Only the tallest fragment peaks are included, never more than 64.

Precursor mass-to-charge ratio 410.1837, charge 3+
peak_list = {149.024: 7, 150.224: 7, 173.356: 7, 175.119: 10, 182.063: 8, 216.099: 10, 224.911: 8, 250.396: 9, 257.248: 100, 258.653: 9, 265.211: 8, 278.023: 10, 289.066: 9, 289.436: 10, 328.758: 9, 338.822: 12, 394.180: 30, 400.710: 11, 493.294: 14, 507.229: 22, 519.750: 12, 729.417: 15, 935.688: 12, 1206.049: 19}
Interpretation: TNFSNNNDFR, probability 60%
Precursor neutral mass: 1227.529 Da
Ion assignments: y1+ (175.119); b2+ (216.099); y8++ (507.229)

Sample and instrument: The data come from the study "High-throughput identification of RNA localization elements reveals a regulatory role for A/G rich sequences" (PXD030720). Sample from Mus musculus. Sample conditions: material: RNA pull-down eluate from differentiated neuronal cell lysate; extract: desthiobiotinylated RNA affinity purification. Peptides were produced with trypsin as the protease. The peptides were measured on Q Exactive HF. The peak lists were processed by MaxQuant, which moves fragments of known charge to their 1+ m/z.